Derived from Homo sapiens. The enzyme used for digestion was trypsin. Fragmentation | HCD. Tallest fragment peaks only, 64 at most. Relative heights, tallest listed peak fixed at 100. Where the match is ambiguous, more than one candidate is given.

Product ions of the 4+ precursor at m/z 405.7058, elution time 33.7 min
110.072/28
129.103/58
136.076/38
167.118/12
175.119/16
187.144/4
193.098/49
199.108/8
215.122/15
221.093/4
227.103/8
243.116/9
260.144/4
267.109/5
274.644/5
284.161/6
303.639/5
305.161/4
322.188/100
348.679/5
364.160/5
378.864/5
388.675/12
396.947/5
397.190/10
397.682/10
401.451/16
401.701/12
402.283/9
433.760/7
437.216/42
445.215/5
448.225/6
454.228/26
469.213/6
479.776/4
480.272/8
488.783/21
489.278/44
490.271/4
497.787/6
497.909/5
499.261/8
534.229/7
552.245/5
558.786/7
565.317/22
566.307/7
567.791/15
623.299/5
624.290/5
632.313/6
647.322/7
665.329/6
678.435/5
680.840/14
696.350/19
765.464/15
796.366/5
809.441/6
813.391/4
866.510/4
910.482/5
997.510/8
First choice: KMPEHSTLMKDFR - confident
Matched intensity: 52%
Bonds covered: 11 of 12
From protein: Cyclin-dependent kinase 8 (CDK8, P49336)
Species: Homo sapiens
Peak annotations: {"y1": 175.119, "y2": 322.188, "y3": 437.216, "y5": 696.350, "y5^2": 348.679, "y6": 809.441, "y7": 910.482, "y8": 997.510, "y8^2": 499.261, "y9^2": 567.791, "y9^3": 378.864, "y10^2": 632.313, "y11^2": 680.840, "y11^3": 454.228, "y12^3": 497.909, "b2": 260.144, "b5": 623.299, "y2-17": 305.161, "y4-17^2": 274.644, "y9-18^2": 558.786, "b2-17": 243.116, "b4-17": 469.213, "b5-17^2": 303.639, "b7-18^2": 397.190, "b7-17^2": 397.682, "p-17^4": 401.451, "internal-PE-28": 199.108, "internal-PE": 227.103, "internal-EH": 267.109, "internal-PEH": 364.160, "internal-PEHST": 552.245, "internal-PEHSTL": 665.329, "Imm-H": 110.072, "p-17^4 isotope": 401.701}